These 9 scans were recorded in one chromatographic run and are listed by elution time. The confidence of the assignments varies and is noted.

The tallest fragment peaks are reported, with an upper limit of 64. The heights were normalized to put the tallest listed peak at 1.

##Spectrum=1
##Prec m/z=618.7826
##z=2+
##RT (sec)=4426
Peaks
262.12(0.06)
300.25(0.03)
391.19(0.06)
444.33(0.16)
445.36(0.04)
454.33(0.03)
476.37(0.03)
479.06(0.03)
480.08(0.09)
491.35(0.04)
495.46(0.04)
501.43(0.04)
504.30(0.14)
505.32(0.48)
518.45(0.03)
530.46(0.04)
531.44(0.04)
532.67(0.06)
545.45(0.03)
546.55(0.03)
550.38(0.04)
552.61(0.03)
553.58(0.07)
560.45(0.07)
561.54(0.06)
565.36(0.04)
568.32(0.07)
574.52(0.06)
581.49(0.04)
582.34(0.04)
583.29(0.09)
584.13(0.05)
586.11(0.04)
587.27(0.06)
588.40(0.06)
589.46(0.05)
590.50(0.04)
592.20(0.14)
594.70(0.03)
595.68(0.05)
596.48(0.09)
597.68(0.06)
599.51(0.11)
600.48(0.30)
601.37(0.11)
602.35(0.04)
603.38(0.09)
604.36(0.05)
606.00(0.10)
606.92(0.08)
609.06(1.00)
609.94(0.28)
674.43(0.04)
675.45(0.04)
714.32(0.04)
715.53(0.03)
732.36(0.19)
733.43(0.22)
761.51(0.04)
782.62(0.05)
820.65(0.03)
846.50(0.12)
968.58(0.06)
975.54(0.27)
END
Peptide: TC[Carbamidomethyl]ELLDPC[Propionamide]SK
Probability correct: 0.70
Next best: another sequence or form (0.30)
Assigned peaks:
b2	262.12
a4	476.37
b4	504.30
y4	505.32
y9^2	568.32
y5-17	603.38
b6-18	714.32
b6	732.36
y6	733.43
y7	846.50
y8	975.54

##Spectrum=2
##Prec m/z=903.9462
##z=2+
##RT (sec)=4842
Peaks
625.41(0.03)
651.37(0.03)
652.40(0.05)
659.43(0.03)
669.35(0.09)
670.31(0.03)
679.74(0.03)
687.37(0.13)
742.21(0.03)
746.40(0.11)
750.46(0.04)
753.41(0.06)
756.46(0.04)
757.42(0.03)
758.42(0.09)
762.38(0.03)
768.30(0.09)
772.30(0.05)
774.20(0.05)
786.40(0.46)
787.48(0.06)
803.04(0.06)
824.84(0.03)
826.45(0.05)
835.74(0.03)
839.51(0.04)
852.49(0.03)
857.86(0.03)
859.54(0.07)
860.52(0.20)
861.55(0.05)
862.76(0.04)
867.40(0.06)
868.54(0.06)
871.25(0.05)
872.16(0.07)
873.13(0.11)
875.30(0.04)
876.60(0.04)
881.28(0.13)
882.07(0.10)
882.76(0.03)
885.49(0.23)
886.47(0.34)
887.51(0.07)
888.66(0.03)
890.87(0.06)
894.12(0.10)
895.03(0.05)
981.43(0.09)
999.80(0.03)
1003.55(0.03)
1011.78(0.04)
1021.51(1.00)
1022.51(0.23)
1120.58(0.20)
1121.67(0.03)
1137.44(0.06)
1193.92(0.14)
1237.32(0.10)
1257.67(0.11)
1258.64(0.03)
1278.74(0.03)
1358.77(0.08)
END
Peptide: TTFVTHVPC[Propionamide]TSC[Carbamidomethyl]AAIK
Probability correct: 0.40
Next best: another sequence or form (0.60)
Assigned peaks:
a6	659.43
b6-18	669.35
b6-18 M+1	670.31
b6	687.37
y7	750.46
a7	758.42
b7-18	768.30
b7	786.40
b7 M+1	787.48
y9-18	1003.55
y9	1021.51
y9 M+1	1022.51
y10	1120.58
y10 M+1	1121.67
y11	1257.67
y11 M+1	1258.64
y12	1358.77

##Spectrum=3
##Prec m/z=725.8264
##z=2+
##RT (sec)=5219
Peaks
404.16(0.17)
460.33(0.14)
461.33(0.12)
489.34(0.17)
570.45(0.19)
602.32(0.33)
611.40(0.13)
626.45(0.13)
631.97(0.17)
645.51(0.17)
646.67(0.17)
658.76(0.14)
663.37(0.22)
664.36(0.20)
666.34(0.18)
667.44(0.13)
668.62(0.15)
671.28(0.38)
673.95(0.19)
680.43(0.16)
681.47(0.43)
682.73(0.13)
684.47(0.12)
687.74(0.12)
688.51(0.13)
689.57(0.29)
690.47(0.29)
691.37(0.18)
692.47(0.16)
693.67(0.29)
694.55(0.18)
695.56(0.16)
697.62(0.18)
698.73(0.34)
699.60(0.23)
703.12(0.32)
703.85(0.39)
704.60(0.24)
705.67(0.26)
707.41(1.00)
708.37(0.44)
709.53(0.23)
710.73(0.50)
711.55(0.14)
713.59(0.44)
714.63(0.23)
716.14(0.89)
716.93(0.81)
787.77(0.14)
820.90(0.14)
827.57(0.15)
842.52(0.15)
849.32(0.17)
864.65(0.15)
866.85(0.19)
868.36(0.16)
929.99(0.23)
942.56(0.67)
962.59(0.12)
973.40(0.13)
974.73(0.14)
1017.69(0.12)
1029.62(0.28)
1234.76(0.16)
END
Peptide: C[Carbamidomethyl]SC[Propionamide]SPGWIGDGIK
Probability correct: 0.45
Next best: another sequence or form (0.55)
Assigned peaks:
b3-18	404.16
y5	489.34
y6	602.32
b6	663.37
b7	849.32
y9	942.56
b8	962.59
y10	1029.62

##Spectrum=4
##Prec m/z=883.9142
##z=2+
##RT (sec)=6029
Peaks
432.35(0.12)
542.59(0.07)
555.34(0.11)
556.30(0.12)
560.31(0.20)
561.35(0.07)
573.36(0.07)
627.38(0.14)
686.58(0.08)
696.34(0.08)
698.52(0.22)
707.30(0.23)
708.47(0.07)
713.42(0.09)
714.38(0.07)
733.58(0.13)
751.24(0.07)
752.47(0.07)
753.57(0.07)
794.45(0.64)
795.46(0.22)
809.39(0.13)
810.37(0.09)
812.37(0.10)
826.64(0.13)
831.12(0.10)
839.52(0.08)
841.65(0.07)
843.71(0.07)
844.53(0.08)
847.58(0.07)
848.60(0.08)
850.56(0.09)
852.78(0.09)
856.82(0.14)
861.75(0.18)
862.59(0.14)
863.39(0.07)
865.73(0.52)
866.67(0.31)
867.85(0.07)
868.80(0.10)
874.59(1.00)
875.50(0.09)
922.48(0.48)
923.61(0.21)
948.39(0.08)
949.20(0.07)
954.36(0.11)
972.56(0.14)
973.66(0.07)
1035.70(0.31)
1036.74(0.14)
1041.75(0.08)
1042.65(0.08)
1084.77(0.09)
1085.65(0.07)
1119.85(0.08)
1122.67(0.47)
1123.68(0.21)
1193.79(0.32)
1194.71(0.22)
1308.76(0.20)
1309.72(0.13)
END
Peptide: QDTLDASLQSFQQER via the M+1 peak
Probability correct: 0.80
Next best: another sequence or form (0.20)
Assigned peaks:
y3	432.35
b5-18	555.34
b5-17	556.30
y4	560.31
y4 M+1	561.35
b5	573.36
b6-17	627.38
y5	707.30
y5 M+1	708.47
b7-18	713.42
y6	794.45
y6 M+1	795.46
b8	844.53
p-18^2	874.59
y7	922.48
y7 M+1	923.61
b9	972.56
b9 M+1	973.66
y8	1035.70
y8 M+1	1036.74
y9	1122.67
y9 M+1	1123.68
y10	1193.79
y10 M+1	1194.71
y11	1308.76
y11 M+1	1309.72

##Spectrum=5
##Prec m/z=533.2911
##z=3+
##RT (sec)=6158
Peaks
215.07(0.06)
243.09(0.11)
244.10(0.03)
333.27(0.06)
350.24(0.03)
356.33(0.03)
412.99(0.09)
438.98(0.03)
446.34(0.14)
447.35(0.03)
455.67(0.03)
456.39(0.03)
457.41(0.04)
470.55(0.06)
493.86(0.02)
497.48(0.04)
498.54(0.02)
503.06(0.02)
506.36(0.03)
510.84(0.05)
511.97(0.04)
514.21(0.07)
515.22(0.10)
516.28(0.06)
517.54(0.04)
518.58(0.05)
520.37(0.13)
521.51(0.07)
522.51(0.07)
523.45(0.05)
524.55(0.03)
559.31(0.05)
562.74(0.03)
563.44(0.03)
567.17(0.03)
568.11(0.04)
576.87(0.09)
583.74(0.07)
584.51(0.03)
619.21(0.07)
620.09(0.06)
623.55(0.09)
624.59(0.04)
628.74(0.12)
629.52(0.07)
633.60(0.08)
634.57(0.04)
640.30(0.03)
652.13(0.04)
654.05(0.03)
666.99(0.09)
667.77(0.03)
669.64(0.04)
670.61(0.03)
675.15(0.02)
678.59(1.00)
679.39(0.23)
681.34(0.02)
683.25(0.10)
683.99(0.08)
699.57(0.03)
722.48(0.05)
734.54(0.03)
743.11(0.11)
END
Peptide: LEVNKYQ[Deamidated]YLLTGR
Probability correct: 0.55
Next best: LEVN[Deamidated]KYQYLLTGR (0.45)
Same sequence; the site is what is uncertain.
Assigned peaks for the first candidate:
b2	243.09
y3	333.27
y4	446.34
y4 M+1	447.35
b4	456.39
b8^2	520.37
y5	559.31
b9^2	576.87
y10^2	628.74
y11^2	678.59
y6	722.48
y12^2	743.11

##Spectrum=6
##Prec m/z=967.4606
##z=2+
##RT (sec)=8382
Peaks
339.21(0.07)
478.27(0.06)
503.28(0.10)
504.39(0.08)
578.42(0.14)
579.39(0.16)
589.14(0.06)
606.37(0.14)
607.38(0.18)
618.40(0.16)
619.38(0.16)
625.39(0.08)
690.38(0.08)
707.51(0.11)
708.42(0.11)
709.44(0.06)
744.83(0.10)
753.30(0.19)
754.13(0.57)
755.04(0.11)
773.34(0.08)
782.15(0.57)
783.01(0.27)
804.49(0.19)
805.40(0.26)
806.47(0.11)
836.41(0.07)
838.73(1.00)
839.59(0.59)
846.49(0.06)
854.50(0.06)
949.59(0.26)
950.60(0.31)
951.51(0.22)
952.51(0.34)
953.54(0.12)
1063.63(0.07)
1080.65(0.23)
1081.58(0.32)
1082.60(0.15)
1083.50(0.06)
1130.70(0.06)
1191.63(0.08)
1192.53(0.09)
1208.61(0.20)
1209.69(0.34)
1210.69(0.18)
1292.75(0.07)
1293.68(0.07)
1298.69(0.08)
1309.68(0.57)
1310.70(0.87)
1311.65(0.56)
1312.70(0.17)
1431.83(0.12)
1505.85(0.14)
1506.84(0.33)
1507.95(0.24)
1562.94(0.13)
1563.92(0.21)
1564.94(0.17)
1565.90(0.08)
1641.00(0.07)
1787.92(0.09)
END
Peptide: EQLGPVTQ[Deamidated]EFWDNLEK
Probability correct: 0.70
Next best: EQ[Deamidated]LGPVTQEFWDNLEK (0.20)
Same sequence; the site is what is uncertain.
Assigned peaks for the first candidate:
y4	503.28
b6-18	606.37
b6-17	607.38
y5	618.40
b7-18	707.51
b7-17	708.42
b7-17 M+1	709.44
y12^2	754.13
y6	804.49
b8-18	836.41
b8	854.50
y8-17	1063.63
y8	1080.65
b10	1130.70
y9-18	1191.63
y9-17	1192.53
y9	1209.69
y9 M+1	1210.69
y10-18	1292.75
b11-18	1298.69
y10	1310.70
y10 M+1	1311.65
b12	1431.83
y12	1506.84
y12 M+1	1507.95
y13	1563.92
y13 M+1	1564.94
b14-18	1641.00
b15	1787.92

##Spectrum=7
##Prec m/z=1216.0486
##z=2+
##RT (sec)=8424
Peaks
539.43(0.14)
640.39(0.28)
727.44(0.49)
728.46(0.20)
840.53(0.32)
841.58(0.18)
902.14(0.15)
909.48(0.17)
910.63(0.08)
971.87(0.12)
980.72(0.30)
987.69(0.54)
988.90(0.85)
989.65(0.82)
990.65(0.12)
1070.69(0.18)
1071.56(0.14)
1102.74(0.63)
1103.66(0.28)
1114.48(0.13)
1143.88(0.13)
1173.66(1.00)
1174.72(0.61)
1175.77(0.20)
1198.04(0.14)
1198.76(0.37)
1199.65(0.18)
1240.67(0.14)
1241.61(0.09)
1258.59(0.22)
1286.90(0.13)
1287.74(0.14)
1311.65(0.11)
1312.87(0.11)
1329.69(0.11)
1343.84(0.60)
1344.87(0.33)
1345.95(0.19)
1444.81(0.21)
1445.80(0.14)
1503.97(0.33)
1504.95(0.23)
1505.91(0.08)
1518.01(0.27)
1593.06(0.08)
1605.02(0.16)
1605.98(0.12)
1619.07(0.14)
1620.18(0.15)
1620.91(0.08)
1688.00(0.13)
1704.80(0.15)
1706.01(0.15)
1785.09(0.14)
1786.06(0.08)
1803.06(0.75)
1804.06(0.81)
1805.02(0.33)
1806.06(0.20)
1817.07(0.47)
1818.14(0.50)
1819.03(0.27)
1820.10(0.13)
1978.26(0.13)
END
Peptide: FGSYC[Propionamide]PTTC[Carbamidomethyl]GIADFLSTYQTK
Probability correct: 0.90
Backbone bonds with an ion: 14 of 20
Assigned peaks:
y4	539.43
y5	640.39
y6	727.44
y6 M+1	728.46
y7	840.53
y7 M+1	841.58
y16^2	902.14
y8	987.69
y17^2	988.90
b9-18 or y18^2	1070.69
y9	1102.74
y9 M+1	1103.66
y19^2	1114.48
y10	1173.66
y10 M+1	1174.72
b11-18	1240.67
b11-18 M+1	1241.61
b11	1258.59
y11	1286.90
b12-18	1311.65
b12	1329.69
y12	1343.84
y12 M+1	1344.87
b13	1444.81
b13 M+1	1445.80
y13	1503.97
y13 M+1	1504.95
y14	1605.02
y14 M+1	1605.98
y15-18	1688.00
b15	1704.80
y16-18	1785.09
y16-18 M+1	1786.06
y16	1803.06
y16 M+1	1804.06

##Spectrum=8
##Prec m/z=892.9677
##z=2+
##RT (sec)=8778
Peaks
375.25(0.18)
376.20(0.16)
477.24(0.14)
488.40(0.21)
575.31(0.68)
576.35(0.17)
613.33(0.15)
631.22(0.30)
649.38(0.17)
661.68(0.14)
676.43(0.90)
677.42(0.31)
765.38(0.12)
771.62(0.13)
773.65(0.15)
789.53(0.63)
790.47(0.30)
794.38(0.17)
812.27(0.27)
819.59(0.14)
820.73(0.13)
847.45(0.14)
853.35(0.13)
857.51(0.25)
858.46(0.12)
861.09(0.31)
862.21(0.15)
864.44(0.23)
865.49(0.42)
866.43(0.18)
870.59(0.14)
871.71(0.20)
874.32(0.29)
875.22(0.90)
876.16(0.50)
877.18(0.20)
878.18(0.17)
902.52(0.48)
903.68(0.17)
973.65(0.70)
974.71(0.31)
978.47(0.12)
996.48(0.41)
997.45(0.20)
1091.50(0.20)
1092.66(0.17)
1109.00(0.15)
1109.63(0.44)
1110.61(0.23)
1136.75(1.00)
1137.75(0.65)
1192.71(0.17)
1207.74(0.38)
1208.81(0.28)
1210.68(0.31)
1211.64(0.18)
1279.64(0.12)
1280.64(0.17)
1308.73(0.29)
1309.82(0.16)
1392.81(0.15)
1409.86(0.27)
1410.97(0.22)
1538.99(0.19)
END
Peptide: M[Oxidation]VETTAYALLTSLN[Deamidated]LK
Probability correct: 0.95
Backbone bonds with an ion: 13 of 15
Assigned peaks:
y3	375.25
b3	376.20
b4	477.24
y4	488.40
y5	575.31
y5 M+1	576.35
b6-18	631.22
b6	649.38
y6	676.43
y6 M+1	677.42
y7	789.53
y7 M+1	790.47
b7-18	794.38
b7	812.27
y15^2	819.59
b8-18	865.49
b8-18 M+1	866.43
y8	902.52
y8 M+1	903.68
y9	973.65
y9 M+1	974.71
b9-18	978.47
b9	996.48
b9 M+1	997.45
b10-18	1091.50
b10-18 M+1	1092.66
b10	1109.63
b10 M+1	1110.61
y10	1136.75
y10 M+1	1137.75
b11-18	1192.71
y11	1207.74
y11 M+1	1208.81
b11	1210.68
b11 M+1	1211.64
b12-18	1279.64
y12	1308.73
y12 M+1	1309.82
y13-17 or b13-18	1392.81
y13	1409.86
y13 M+1	1410.97
y14	1538.99

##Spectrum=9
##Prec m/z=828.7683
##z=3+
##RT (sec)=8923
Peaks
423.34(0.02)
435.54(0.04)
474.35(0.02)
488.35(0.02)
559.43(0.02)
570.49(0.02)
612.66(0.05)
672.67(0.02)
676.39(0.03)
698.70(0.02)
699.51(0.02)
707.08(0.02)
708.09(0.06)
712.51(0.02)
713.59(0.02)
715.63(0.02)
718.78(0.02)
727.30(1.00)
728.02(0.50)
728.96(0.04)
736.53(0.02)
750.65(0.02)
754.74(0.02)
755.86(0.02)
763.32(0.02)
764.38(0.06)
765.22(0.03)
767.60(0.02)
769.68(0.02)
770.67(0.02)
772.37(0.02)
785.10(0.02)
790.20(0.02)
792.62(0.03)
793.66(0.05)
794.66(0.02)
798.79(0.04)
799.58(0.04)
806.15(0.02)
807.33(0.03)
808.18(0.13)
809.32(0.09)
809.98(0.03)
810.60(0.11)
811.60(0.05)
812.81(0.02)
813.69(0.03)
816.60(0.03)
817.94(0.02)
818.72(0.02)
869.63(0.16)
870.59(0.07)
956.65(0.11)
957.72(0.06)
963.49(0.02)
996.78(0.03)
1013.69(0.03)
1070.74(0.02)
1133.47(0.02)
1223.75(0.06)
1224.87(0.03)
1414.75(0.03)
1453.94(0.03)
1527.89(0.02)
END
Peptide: VTASDPLDTLGSEGALSPGGVASLLR via the M+1 peak
Probability correct: 0.40
Next best: another sequence or form (0.60)
Assigned peaks:
y9^2	435.54
b5	474.35
y7	715.63
y16-18^2	727.30
y17^2	792.62
b17^2	808.18
y9	869.63
y9 M+1	870.59
y10	956.65
y10 M+1	957.72
b10	1013.69
b15	1414.75
b16	1527.89

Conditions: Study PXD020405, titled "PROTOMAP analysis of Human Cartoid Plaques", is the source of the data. Sample organism: Homo sapiens. The study compares the proteome of ruptured (ulcerated) regions of human carotid atherosclerotic plaques with stable plaque tissue from the same specimens, using the PROTOMAP approach. Proteins were digested with trypsin. The experiment used CID for fragmentation. Fragment masses are of low resolution, good to about 0.5 m/z.